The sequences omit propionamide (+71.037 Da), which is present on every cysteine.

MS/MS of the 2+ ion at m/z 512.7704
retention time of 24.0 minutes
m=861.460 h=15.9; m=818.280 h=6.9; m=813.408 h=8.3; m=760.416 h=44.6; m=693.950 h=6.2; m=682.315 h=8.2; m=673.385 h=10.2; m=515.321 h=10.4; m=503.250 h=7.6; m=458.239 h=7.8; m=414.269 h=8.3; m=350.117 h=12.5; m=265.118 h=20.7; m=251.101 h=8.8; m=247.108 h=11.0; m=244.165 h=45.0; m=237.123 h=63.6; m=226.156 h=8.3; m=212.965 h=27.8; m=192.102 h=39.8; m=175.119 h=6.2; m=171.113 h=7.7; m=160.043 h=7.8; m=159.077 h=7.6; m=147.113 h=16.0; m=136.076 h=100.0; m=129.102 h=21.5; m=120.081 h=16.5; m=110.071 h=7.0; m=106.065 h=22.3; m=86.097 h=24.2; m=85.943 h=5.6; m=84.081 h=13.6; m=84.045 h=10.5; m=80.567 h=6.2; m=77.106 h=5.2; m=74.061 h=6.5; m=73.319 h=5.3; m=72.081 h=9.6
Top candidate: YTSGTTGLPK, 0.99
Modifications: none
Molecular formula: C45H73N11O16
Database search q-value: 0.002
Precursor neutral mass: 1023.526 Da
Residues the ladder does not order: G4-T5, G7-L8
Peak identities:
74.061 → Imm-T
84.081 → Imm-K-NH3
86.097 → Imm-L/I
129.102 → y1-H2O
136.076 → Imm-Y
147.113 → y1
159.077 → int. GT
171.113 → int. GL
226.156 → y2-H2O
237.123 → a2
244.165 → y2
247.108 → b2-H2O
265.118 → b2
414.269 → y4
515.321 → y5
673.385 → y7
760.416 → y8
861.460 → y9

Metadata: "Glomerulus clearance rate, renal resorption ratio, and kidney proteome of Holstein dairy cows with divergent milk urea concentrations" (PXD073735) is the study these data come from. Sample origin: Bos taurus. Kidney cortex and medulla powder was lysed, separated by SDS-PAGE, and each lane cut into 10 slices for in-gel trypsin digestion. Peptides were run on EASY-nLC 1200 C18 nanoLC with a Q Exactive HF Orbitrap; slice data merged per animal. Conditions of this sample: strain: German Holstein; material: kidney cortex and medulla; medium: total mixed ration, 15% crude protein. The enzyme used for digestion was trypsin. Instrument used: Q Exactive HF.